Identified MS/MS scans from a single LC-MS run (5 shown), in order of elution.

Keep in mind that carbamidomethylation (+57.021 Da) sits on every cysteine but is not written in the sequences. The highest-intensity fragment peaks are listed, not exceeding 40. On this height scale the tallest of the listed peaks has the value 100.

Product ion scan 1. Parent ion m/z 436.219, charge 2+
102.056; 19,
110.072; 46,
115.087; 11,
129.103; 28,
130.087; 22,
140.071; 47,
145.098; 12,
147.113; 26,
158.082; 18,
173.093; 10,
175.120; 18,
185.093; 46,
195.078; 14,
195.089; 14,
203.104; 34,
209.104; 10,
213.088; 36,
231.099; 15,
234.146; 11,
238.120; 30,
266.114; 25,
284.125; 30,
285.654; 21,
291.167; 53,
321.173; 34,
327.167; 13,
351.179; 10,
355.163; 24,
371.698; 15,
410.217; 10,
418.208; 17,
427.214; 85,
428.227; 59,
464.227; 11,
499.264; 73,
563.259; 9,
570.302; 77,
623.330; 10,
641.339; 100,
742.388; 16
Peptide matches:
#1 ETAAAHGSK: confident
Cleavages seen: 8 of 8
Peaks accounted for:
102.056; 19 (a1),
110.072; 46 (immonium H),
115.087; 11 (none),
129.103; 28 (y1-H2O),
130.087; 22 (y1-NH3),
140.071; 47 (none),
145.098; 12 (int. TA-CO),
147.113; 26 (y1),
158.082; 18 (none),
173.093; 10 (int. TA),
175.120; 18 (none),
185.093; 46 (none),
195.078; 14 (none),
195.089; 14 (int. HG),
203.104; 34 (a2),
209.104; 10 (int. AH),
213.088; 36 (b2-H2O),
231.099; 15 (b2),
234.146; 11 (y2),
238.120; 30 (none),
266.114; 25 (none),
284.125; 30 (b3-H2O),
285.654; 21 (y6^2+),
291.167; 53 (y3),
321.173; 34 (y7^2+),
327.167; 13 (none),
351.179; 10 (int. AAAH),
355.163; 24 (b4-H2O),
371.698; 15 (y8^2+),
410.217; 10 (y4-H2O),
418.208; 17 (none),
427.214; 85 (parent-H2O^2+),
428.227; 59 (y4),
464.227; 11 (none),
499.264; 73 (y5),
563.259; 9 (b6-H2O),
570.302; 77 (y6),
623.330; 10 (y7-H2O),
641.339; 100 (y7),
742.388; 16 (y8)

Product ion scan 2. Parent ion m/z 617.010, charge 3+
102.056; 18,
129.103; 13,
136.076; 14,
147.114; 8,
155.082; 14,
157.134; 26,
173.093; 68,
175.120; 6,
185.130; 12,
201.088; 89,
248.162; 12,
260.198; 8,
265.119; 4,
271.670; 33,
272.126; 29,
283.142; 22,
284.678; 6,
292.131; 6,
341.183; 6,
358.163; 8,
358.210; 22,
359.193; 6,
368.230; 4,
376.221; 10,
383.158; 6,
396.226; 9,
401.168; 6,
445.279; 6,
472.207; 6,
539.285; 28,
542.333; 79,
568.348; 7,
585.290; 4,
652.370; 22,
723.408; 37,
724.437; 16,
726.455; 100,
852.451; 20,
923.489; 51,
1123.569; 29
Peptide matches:
#1 (ac)-IARKSKAEAEALYQTK: probable
Cleavages seen: 9 of 15
Peaks accounted for:
102.056; 18 (immonium E),
129.103; 13 (y1-H2O),
136.076; 14 (immonium Y),
147.114; 8 (y1),
155.082; 14 (none),
157.134; 26 (int. AL-CO),
173.093; 68 (int. AE-CO),
175.120; 6 (none),
185.130; 12 (int. AL),
201.088; 89 (int. AE),
248.162; 12 (y2),
260.198; 8 (none),
265.119; 4 (none),
271.670; 33 (none),
272.126; 29 (int. AEA),
283.142; 22 (none),
284.678; 6 (none),
292.131; 6 (int. YQ),
341.183; 6 (none),
358.163; 8 (none),
358.210; 22 (y3-H2O),
359.193; 6 (y3-NH3),
368.230; 4 (none),
376.221; 10 (y3),
383.158; 6 (none),
396.226; 9 (none),
401.168; 6 (int. AEAE),
445.279; 6 (none),
472.207; 6 (none),
539.285; 28 (y4),
542.333; 79 (none),
568.348; 7 (none),
585.290; 4 (none),
652.370; 22 (y5),
723.408; 37 (y6),
724.437; 16 (none),
726.455; 100 (none),
852.451; 20 (y7),
923.489; 51 (y8),
1123.569; 29 (y10)

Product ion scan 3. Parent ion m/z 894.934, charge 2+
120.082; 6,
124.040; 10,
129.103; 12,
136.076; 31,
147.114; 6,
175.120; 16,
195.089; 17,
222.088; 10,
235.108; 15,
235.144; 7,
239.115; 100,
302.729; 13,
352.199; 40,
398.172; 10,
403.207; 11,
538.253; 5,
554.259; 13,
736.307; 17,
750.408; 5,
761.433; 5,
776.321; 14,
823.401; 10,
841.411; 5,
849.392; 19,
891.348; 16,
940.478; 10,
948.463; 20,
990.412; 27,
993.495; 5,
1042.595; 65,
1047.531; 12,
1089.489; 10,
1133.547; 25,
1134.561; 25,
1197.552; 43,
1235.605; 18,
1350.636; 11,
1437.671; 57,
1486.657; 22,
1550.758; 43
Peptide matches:
#1 THISDTSVVLSMDNNR: confident
Cleavages seen: 11 of 15
Peaks accounted for:
120.082; 6 (none),
124.040; 10 (none),
129.103; 12 (none),
136.076; 31 (none),
147.114; 6 (none),
175.120; 16 (y1),
195.089; 17 (none),
222.088; 10 (none),
235.108; 15 (none),
235.144; 7 (none),
239.115; 100 (b2),
302.729; 13 (none),
352.199; 40 (b3),
398.172; 10 (none),
403.207; 11 (y3),
538.253; 5 (none),
554.259; 13 (b5),
736.307; 17 (y6),
750.408; 5 (none),
761.433; 5 (none),
776.321; 14 (none),
823.401; 10 (b8-H2O),
841.411; 5 (b8),
849.392; 19 (y7),
891.348; 16 (none),
940.478; 10 (b9),
948.463; 20 (y8),
990.412; 27 (none),
993.495; 5 (none),
1042.595; 65 (none),
1047.531; 12 (y9),
1089.489; 10 (none),
1133.547; 25 (none),
1134.561; 25 (y10),
1197.552; 43 (none),
1235.605; 18 (y11),
1350.636; 11 (y12),
1437.671; 57 (y13),
1486.657; 22 (none),
1550.758; 43 (y14)

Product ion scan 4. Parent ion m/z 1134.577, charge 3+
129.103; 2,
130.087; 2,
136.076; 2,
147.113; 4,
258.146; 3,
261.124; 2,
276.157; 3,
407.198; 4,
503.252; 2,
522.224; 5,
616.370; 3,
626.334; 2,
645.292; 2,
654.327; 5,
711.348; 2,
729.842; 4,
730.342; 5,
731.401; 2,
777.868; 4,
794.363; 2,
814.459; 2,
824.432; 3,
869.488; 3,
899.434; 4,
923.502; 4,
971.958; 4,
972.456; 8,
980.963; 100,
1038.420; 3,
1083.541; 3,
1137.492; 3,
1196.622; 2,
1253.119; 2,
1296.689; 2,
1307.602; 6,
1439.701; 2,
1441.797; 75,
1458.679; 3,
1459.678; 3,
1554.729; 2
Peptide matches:
#1 DEAQ(deam)SKRGILTLKYPIEHGIITNWDDMEK: probable
Cleavages seen: 9 of 28
Peaks accounted for:
129.103; 2 (y1-H2O),
130.087; 2 (y1-NH3),
136.076; 2 (immonium Y),
147.113; 4 (y1),
258.146; 3 (y2-H2O),
261.124; 2 (int. YP),
276.157; 3 (y2),
407.198; 4 (y3),
503.252; 2 (int. YPIE),
522.224; 5 (y4),
616.370; 3 (none),
626.334; 2 (none),
645.292; 2 (none),
654.327; 5 (none),
711.348; 2 (none),
729.842; 4 (y12^2+),
730.342; 5 (y12^2+ isotope),
731.401; 2 (none),
777.868; 4 (none),
794.363; 2 (y13^2+),
814.459; 2 (none),
824.432; 3 (none),
869.488; 3 (none),
899.434; 4 (y15^2+),
923.502; 4 (none),
971.958; 4 (y16-H2O^2+),
972.456; 8 (y16-NH3^2+),
980.963; 100 (y16^2+),
1038.420; 3 (y8),
1083.541; 3 (none),
1137.492; 3 (none),
1196.622; 2 (none),
1253.119; 2 (none),
1296.689; 2 (b12-NH3),
1307.602; 6 (none),
1439.701; 2 (none),
1441.797; 75 (b13),
1458.679; 3 (y12),
1459.678; 3 (y12 isotope),
1554.729; 2 (none)

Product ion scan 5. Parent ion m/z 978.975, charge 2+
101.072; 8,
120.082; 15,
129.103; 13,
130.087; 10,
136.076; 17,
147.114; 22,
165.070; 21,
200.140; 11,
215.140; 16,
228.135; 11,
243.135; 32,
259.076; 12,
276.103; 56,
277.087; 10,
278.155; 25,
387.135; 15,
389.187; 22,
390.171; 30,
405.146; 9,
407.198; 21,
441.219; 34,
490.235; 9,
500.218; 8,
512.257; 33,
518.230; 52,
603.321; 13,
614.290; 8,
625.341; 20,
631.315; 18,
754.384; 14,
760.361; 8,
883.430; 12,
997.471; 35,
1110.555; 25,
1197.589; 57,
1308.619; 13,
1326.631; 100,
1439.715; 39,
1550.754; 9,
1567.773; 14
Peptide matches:
#1 LEM(ox)QIESLNEELAYMK: confident
Cleavages seen: 14 of 15
Peaks accounted for:
101.072; 8 (immonium Q),
120.082; 15 (none),
129.103; 13 (y1-H2O),
130.087; 10 (y1-NH3),
136.076; 17 (immonium Y),
147.114; 22 (y1),
165.070; 21 (none),
200.140; 11 (int. LN-CO),
215.140; 16 (a2),
228.135; 11 (int. LN),
243.135; 32 (b2),
259.076; 12 (int. EM(ox)-H2O),
276.103; 56 (int. M(ox)Q),
277.087; 10 (int. EM(ox)),
278.155; 25 (y2),
387.135; 15 (int. EM(ox)Q-H2O),
389.187; 22 (int. M(ox)QI),
390.171; 30 (b3),
405.146; 9 (int. EM(ox)Q),
407.198; 21 (none),
441.219; 34 (y3),
490.235; 9 (y8-H2O^2+),
500.218; 8 (b4-H2O),
512.257; 33 (y4),
518.230; 52 (b4),
603.321; 13 (a5),
614.290; 8 (b5-NH3),
625.341; 20 (y5),
631.315; 18 (b5),
754.384; 14 (y6),
760.361; 8 (b6),
883.430; 12 (y7),
997.471; 35 (y8),
1110.555; 25 (y9),
1197.589; 57 (y10),
1308.619; 13 (y11-H2O),
1326.631; 100 (y11),
1439.715; 39 (y12),
1550.754; 9 (y13-NH3),
1567.773; 14 (y13)

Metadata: The sample was taken from Homo sapiens. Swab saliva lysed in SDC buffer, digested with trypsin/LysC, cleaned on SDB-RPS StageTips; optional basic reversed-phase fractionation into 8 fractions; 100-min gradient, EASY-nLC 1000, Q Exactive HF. Sample details: material: saliva; clinical group: healthy. The method of fragmentation was HCD.